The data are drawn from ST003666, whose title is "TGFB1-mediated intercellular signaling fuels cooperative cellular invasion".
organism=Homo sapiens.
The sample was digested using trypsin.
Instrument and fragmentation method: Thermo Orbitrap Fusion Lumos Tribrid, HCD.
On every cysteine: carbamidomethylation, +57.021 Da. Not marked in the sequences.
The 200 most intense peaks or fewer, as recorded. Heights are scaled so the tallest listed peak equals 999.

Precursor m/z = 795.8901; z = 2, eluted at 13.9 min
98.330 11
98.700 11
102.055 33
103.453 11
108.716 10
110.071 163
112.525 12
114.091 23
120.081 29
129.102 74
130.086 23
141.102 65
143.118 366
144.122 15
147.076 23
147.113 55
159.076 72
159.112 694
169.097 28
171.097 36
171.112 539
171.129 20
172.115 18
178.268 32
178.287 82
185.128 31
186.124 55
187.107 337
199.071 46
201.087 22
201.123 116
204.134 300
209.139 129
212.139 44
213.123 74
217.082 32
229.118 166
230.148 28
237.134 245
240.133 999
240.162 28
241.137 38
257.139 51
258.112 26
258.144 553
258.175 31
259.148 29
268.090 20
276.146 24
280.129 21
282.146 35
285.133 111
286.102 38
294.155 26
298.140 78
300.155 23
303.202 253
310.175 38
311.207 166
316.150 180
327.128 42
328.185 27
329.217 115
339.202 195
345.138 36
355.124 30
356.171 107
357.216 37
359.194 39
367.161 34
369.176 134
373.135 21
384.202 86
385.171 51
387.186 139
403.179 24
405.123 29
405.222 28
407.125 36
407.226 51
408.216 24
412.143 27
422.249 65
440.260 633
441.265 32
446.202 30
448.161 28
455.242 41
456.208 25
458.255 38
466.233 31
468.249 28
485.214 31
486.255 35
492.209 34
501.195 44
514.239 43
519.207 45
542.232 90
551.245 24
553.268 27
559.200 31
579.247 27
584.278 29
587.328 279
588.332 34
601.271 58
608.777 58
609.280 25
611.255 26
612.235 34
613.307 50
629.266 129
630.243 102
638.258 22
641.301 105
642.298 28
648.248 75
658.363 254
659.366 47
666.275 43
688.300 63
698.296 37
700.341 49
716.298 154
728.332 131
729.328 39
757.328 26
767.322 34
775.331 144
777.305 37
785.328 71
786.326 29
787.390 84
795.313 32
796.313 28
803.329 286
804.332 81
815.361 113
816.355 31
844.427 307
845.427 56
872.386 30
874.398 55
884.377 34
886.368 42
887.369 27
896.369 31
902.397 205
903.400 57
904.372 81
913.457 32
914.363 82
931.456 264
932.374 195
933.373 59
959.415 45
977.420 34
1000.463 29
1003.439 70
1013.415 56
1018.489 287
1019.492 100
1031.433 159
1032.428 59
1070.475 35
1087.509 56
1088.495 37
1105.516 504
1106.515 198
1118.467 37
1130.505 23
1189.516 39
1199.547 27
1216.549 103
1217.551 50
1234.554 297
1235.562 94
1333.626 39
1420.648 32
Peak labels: 147.113 is y1 +K, 204.134 is y2 +G, 303.202 is y3 +V, 440.260 is y4 +H, 587.328 is y5 +F, 658.363 is y6 +A, 844.427 is y8 +GE, 931.456 is y9 +S, 466.233 is y9 2+, 1018.489 is y10 +S, 1105.516 is y11 +S, 553.268 is y11 2+, 1234.554 is y12 +E, 1333.626 is y13 +V, 1420.648 is y14 +S, 171.112 is b2 +VA, 258.144 is b3 +S, 357.216 is b4 +V, 486.255 is b5 +E, 129.102 is y1-H2O, 130.086 is y1-NH3, 186.124 is y2-H2O, 187.107 is y2-NH3, 422.249 is y4-H2O, 913.457 is y9-H2O, 1087.509 is y11-H2O, 1088.495 is y11-NH3, 1216.549 is y12-H2O, 608.777 is y12-H2O 2+, 240.133 is b3-H2O, 339.202 is b4-H2O, 468.249 is b5-H2O, 143.118 is a2, 230.148 is a3, 329.217 is a4, 159.076 is internal AS, 199.071 is internal ES-H2O, 201.087 is internal EA, 201.123 is internal VE-CO, 209.139 is internal HV-CO, 217.082 is internal ES, 229.118 is internal VE, 237.134 is internal HV, 257.139 is internal FH-CO, 285.133 is internal FH, 294.155 is internal HVG, 298.140 is internal SVE-H2O, 316.150 is internal SVE, 345.138 is internal SGEA, 356.171 is internal AFH, 384.202 is internal FHV, 387.186 is internal ASVE, 403.179 is internal SVES, 455.242 is internal AFHV, 485.214 is internal EAFH, 102.055 is immonium E, 110.071 is immonium H, 120.081 is immonium F, 144.122 is a2 isotope, 172.115 is b2 isotope, 241.137 is b3-H2O isotope, 259.148 is b3 isotope, 441.265 is y4 isotope, 588.332 is y5 isotope, 609.280 is y12-H2O 2+ isotope, 659.366 is y6 isotope, 845.427 is y8 isotope, 1019.492 is y10 isotope, 1106.515 is y11 isotope, 1217.551 is y12-H2O isotope, 1235.562 is y12 isotope
Peptide matches:
#1 VASVESSSGEAFHVGK - very high
Modified residues: none
Molecular formula: C68H107N19O25
Error: -1.8 ppm
Protein's organism: Bos taurus
Termini: one end was not made by the enzyme
Stretches of unproven order: V1-A2, G9-E10